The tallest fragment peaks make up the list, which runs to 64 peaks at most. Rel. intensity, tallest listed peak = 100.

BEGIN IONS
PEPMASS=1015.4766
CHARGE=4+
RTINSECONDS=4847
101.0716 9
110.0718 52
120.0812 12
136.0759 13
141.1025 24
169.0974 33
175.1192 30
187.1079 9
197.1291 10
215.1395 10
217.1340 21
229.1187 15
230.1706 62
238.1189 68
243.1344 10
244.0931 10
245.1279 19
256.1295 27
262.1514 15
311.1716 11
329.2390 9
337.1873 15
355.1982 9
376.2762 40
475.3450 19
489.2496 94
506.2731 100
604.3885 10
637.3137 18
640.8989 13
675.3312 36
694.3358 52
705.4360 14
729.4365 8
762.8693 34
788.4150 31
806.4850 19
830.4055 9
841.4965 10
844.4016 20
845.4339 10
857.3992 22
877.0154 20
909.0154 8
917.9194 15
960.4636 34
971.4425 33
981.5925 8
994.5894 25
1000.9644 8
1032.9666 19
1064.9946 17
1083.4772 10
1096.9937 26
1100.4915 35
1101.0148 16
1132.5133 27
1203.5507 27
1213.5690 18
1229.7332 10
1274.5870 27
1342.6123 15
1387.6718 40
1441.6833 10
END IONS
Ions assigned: y1 +R = 175.1192; y2 +S = 262.1514; y4 +PF = 506.2731; y5 +M = 637.3137; y6 +G = 694.3358; y7 +Y = 857.3992; y8 +N = 971.4425; y9 +E = 1100.4915; y10 +L = 1213.5690; y11 +E = 1342.6123; y12 +V = 1441.6833; b3 +[TMT6plex]-GSD = 489.2496; b4 +W = 675.3312; b5 +L = 788.4150; b6 +G = 845.4339; b7 +D = 960.4636; b9 +QD = 1203.5507; b10 +A = 1274.5870; b11 +I = 1387.6718; b12²⁺ +H = 762.8693; b13²⁺ +Y = 844.4016; b14²⁺ +M[Oxidation] = 917.9194; b16²⁺ +TE = 1032.9666; b17²⁺ +Q = 1096.9937; b18²⁺ +A = 1132.5133; y2-NH3 = 245.1279; int. AP-CO = 141.1025; int. AP = 169.0974; int. SV = 187.1079; int. EL-CO = 215.1395; int. VE = 229.1187; int. PAS-H2O = 238.1189; int. EL = 243.1344; int. DQ = 244.0931; int. PAS = 256.1295; int. PASV = 355.1982; immonium Q = 101.0716; immonium H = 110.0718; immonium F = 120.0812; immonium Y = 136.0759; cleaved tag = 230.1706
Shortlist:
1) [TMT6plex]-GSDWLGDQDAIHYM[Oxidation]TEQAPASVVELENYGMPFSR | high, 99%
Mods: a TMT 6/10/11-plex tag on the N-terminus and oxidation on M14
Molecular formula: C175[13C]4H265N44[15N]O59S2
Monoisotopic mass: 4057.8665 Da
Mass error: +2.7 ppm
Intensity explained: 78%
Bond coverage: 25 of 33
From protein: Succinate dehydrogenase [ubiquinone] flavoprotein subunit, mitochondrial (Sdha, Q8K2B3)
Neutral mass: 4057.877 Da
Apparently also in the isolation window: [TMT6plex]-VETGILRPGM[Oxidation]VVTFAPVNITTEVK[TMT6plex] (3+, m/z 1015.92): y1 = 376.2762; y2 = 475.3450; y3 = 604.3885; y4 = 705.4360; b5 = 729.4365; y5 = 806.4850; y9 = 1229.7332

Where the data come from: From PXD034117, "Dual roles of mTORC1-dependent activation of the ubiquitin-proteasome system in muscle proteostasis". Species sampled: Mus musculus. Sample conditions: material: skeletal muscle. Peptides were produced with trypsin as the protease. MS instrument: Q Exactive HF.